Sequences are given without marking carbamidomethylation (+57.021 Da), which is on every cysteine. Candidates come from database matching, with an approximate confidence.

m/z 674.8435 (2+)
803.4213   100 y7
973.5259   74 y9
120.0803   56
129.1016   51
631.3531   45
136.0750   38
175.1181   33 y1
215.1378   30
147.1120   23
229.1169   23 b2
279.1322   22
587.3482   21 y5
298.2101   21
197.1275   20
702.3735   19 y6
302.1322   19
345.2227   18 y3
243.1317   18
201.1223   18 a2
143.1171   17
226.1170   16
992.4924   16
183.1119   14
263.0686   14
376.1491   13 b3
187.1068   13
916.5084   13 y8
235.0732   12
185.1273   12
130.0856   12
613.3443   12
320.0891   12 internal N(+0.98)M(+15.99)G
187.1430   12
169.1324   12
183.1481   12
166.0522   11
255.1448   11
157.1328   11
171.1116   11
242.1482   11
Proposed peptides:
- LN(+0.98)M(+15.99)GITDLQ(+0.98)GLR (0.98)
Mods: deamidation on N2, oxidation on M3 and deamidation on Q9
Molecular formula: C56H97N15O21S
Precursor mass error: +1.5 ppm
Explained intensity: 38%
Bond coverage: 8 of 11
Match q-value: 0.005
Precursor neutral mass: 1347.672 Da
Order not shown by the fragments: L1-N2, L8-Q9, G10-L11

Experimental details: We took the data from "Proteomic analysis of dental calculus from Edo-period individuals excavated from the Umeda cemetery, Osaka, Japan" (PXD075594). Taxon: Homo sapiens. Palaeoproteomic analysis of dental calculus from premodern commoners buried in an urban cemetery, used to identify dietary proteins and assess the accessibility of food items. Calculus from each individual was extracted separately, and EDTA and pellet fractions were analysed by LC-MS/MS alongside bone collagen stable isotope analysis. Sample conditions: material: dental calculus (archaeological). Proteins were subjected to digestion with trypsin. Tandem mass spectra were obtained on Q Exactive Plus by means of HCD fragmentation.